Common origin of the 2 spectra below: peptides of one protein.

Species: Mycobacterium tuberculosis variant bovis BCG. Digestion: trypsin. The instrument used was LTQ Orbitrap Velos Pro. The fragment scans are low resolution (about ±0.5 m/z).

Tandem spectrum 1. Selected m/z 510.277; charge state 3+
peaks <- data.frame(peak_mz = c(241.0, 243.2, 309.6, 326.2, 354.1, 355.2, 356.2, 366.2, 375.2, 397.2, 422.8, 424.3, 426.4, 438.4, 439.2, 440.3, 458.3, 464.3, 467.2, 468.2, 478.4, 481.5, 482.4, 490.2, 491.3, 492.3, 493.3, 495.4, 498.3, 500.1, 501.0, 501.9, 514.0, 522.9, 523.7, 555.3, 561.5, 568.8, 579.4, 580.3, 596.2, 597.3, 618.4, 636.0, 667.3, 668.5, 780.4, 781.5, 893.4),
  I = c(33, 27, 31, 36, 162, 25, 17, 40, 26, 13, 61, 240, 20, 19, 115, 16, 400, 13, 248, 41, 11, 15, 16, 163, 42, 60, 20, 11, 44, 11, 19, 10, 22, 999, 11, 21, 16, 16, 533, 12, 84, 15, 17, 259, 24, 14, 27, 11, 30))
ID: EELLEALLKDAER 0.99
Marked peaks:
b2-H2O	241.0
y5 2+	309.6
b3-H2O	354.1
b3-H2O isotope	355.2
y6 2+	366.2
y3	375.2
y7 2+	422.8
y11 3+	424.3
y8 2+	458.3
b4-H2O	467.2
b4-H2O isotope	468.2
y4	490.2
y4 isotope	491.3
y9 2+	522.9
y10 2+	579.4
b5-H2O	596.2
b5-H2O isotope	597.3
y11 2+	636.0
b6-H2O	667.3
b7-H2O	780.4
b7-H2O isotope	781.5

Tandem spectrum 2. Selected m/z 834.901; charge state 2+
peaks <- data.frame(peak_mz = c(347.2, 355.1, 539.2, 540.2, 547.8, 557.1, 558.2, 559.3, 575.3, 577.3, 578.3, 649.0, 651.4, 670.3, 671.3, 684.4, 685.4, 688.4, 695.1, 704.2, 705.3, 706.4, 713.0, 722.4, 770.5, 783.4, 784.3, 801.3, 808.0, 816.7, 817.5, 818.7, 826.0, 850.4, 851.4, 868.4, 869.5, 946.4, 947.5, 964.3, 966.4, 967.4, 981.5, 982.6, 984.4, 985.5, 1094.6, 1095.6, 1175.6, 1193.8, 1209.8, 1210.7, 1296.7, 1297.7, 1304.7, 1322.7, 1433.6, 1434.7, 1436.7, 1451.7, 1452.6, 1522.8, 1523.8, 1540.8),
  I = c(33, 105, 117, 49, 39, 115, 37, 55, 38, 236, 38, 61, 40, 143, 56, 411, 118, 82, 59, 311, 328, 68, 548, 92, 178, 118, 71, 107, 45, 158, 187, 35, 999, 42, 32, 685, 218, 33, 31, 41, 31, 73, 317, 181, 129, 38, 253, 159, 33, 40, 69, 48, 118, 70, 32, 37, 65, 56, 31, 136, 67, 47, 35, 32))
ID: EDQSDLIYKTEEAK 0.99
Marked peaks:
y3	347.2
b3-H2O	355.1
y9 2+	547.8
b5-H2O	557.1
y5-H2O	559.3
b5	575.3
y5	577.3
y5 isotope	578.3
y11 2+	649.0
b6-H2O	670.3
b6 or y6-NH3	688.4
y6	705.3
y6 isotope	706.4
y12 2+	713.0
y13 2+	770.5
b7-H2O	783.4
b7	801.3
prec-H2O 2+	826.0
y7-H2O	850.4
y7	868.4
y7 isotope	869.5
b8-H2O	946.4
b8	964.3
y8	981.5
y8 isotope	982.6
y9	1094.6
y9 isotope	1095.6
b10-H2O	1175.6
y11	1296.7
y11 isotope	1297.7
b11-H2O	1304.7
b11	1322.7
b12-H2O	1433.6
b12	1451.7
b12 isotope	1452.6

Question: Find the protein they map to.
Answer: Protein translocase subunit SecA 1 (secA1, P9WGP5).

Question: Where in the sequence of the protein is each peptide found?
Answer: EDQSDLIYKTEEAK (402-415), EELLEALLKDAER (733-745).

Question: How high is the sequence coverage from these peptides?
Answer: The coverage comes to 27 of 949 residues, or 3%.